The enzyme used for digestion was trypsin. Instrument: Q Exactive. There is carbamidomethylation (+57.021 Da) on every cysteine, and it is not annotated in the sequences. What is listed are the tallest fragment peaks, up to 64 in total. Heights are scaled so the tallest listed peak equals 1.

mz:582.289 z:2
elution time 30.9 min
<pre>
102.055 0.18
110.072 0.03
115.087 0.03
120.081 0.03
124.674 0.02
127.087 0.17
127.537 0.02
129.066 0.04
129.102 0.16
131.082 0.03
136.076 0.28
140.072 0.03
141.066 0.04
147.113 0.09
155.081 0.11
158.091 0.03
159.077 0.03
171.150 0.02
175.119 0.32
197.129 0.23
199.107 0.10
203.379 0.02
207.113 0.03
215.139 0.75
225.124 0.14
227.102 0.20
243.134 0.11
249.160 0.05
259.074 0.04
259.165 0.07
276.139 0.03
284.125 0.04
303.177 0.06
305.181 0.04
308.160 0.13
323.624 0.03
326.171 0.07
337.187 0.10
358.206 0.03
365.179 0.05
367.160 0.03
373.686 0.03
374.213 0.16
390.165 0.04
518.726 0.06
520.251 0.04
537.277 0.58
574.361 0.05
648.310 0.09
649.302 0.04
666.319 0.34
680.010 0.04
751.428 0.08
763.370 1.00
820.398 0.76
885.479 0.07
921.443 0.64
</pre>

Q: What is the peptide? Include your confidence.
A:
1) ELTGPEYAQR [99%]

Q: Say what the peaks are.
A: 175.12 [y1]; 303.18 [y2]; 374.21 [y3]; 537.28 [y4]; 666.32 [y5]; 763.37 [y6]; 820.40 [y7]; 921.44 [y8]; 243.13 [b2]; 158.09 [y1-NH3]; 520.25 [y4-NH3]; 648.31 [y5-H2O]; 225.12 [b2-H2O]; 326.17 [b3-H2O]; 102.06 [a1]; 215.14 [a2]; 127.09 [int(GP-CO)]; 131.08 [int(TG-CO)]; 141.07 [int(TG-H2O)]; 155.08 [int(GP)]; 159.08 [int(TG)]; 199.11 [int(PE-CO)]; 227.10 [int(PE)]; 284.13 [int(GPE)]; 390.17 [int(PEY)]; 136.08 [imm. Y]

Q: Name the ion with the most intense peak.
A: mz=763.370; ion=y6; description=the last 6 residues (PEYAQR), charge 1+